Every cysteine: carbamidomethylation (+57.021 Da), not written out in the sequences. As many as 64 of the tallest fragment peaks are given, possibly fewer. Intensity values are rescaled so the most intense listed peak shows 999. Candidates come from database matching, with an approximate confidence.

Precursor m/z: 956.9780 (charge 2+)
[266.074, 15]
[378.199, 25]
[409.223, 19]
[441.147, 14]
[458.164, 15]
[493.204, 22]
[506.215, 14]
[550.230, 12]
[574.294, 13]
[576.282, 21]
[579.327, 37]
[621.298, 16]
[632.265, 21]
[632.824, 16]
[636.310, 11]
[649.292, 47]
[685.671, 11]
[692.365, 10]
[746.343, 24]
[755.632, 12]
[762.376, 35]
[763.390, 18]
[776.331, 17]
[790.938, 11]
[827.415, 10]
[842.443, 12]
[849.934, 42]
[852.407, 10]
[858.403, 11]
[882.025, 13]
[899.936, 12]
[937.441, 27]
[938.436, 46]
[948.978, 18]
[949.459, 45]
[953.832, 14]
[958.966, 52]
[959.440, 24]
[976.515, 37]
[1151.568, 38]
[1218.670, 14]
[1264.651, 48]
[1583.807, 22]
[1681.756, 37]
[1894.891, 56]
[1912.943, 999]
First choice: SQNYGVLK(hib)NDEGIAYR
Confidence in the match: highly likely, 90%
Runners-up: none
Formula: C83H129N23O29
Calculated mass: 1911.9327 Da
Mass error: +4.6 ppm
From protein: Peroxiredoxin-2 (Prdx2, Q61171)
Organism: Mus musculus
Cleavage: one end was not made by the enzyme
Order not shown by the fragments: S1-N3, N9-E11, G12-I13, A14-R16
Annotation: 409.223 y3, 579.327 y5, 937.441 y8, 1151.568 y9, 576.282 y9++, 1264.651 y10, 632.824 y10++, 1583.807 y13, 493.204 b4, 550.230 b5, 649.292 b6, 762.376 b7, 976.515 b8, 632.265 b6-NH3, 621.298 a6, 1912.943 precursor

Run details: Sample source (organism): Mus musculus. Experimental condition: material: kidney. Protein digestion was performed with trypsin. Run on timsTOF Pro. Note that fragments of known charge are reported as if singly charged.